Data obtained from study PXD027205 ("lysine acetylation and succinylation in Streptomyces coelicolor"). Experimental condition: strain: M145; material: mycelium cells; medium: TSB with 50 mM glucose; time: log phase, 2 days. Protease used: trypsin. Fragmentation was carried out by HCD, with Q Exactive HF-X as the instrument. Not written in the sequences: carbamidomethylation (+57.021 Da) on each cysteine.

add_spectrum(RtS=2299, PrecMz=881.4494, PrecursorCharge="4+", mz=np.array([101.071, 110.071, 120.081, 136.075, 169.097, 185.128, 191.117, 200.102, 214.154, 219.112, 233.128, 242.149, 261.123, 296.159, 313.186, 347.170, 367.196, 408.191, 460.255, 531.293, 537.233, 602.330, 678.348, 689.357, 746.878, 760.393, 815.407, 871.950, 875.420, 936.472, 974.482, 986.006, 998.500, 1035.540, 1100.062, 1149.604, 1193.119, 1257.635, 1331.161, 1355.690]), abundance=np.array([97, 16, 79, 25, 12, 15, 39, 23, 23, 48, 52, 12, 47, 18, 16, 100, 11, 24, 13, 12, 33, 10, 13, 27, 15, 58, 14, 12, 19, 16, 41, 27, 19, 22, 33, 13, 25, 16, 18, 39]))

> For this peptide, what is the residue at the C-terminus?
Residue: arginine (R).

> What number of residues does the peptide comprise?
Length: 32 residues.

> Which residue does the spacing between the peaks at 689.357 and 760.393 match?
gap=71.036; residue=alanine (A); residue mass=71.037

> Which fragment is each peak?
689.36 is y7, 760.39 is y8, 875.42 is y9, 974.48 is y10, 1355.69 is y13, 678.35 is y13++, 746.88 is y14++, 815.41 is y15++, 871.95 is y16++, 936.47 is y17++, 986.01 is y18++, 1035.54 is y19++, 1100.06 is y20++, 1149.60 is y21++, 1193.12 is y22++, 1257.64 is y23++, 1331.16 is y24++, 219.11 is b2, 347.17 is b3, 460.26 is b4, 531.29 is b5, 602.33 is b6, 191.12 is a2, 169.10 is internal-AP, 185.13 is internal-IA, 200.10 is internal-AQ, 214.15 is internal-QI-CO, 233.13 is internal-PY-CO, 242.15 is internal-QI, 261.12 is internal-PY, 313.19 is internal-AQI, 408.19 is internal-PYF, 537.23 is internal-PYFE, 101.07 is imm Q, 110.07 is imm H, 120.08 is imm F, 136.08 is imm Y

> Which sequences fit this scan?
#1 FAQIAAPYFESVEVVELHHPNK(ac)VDAPSGTATR 99%

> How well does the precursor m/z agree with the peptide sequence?
By calculation the m/z is 881.4468, which means an error of +3.0 ppm.

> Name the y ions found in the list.
y7, y8, y9, y10, y13, y14, y15, y16, y17, y18, y19, y20, y21, y22, y23 and y24.